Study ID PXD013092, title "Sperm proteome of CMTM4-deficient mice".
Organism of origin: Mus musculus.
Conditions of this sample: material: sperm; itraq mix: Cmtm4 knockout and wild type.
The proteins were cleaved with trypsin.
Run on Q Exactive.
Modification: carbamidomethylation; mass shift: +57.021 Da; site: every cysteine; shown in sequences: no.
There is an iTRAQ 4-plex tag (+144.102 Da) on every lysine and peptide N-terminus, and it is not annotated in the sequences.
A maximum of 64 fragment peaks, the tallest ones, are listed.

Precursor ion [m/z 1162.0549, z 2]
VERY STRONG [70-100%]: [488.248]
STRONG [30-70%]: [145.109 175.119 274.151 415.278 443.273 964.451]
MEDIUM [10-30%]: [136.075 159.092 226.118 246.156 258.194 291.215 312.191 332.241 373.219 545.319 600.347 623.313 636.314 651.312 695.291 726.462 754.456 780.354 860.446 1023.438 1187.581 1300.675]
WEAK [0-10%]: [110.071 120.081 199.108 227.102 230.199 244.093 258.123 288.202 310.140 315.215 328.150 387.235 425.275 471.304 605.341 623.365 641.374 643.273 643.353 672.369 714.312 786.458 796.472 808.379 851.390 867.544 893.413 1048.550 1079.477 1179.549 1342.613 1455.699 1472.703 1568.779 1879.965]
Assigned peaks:
m/z 175.119: y(1) +R
m/z 288.202: y(2) +I
m/z 545.319: y(4) +AW
m/z 860.446: y(6) +WE
m/z 1187.581: y(9) +PTE
m/z 1300.675: y(10) +I
m/z 1472.703: y(12) +GD
m/z 274.151: b(1) +E
m/z 373.219: b(2) +V
m/z 488.248: b(3) +D
m/z 651.312: b(4) +Y
m/z 780.354: b(5) +E
m/z 851.390: b(6) +A
m/z 1023.438: b(8) +GD
m/z 1455.699: y(12)-NH3
m/z 246.156: a(1)
m/z 623.313: a(4)
m/z 199.108: int. PT
m/z 244.093: int. AGD
m/z 258.123: int. AW
m/z 310.140: int. PTE-H2O
m/z 312.191: int. IPT
m/z 328.150: int. PTE
m/z 643.273: int. PTEWE
m/z 714.312: int. PTEWEA
m/z 136.075: immonium Y
m/z 159.092: immonium W
m/z 145.109: cleaved tag
First choice: EVDYEAGDIPTEWEAWIR
Confidence: high
Also possible: none
Mods: only the fixed ones
Chemical formula: C103[13C]3H151N24[15N]O34
Precursor error: +1.1 ppm
Intensity explained: 55%
Source protein: NADH dehydrogenase [ubiquinone] 1 alpha subcomplex assembly factor 2 (Ndufaf2, Q59J78)
Location: 59-76
Neutral mass: 2322.095 Da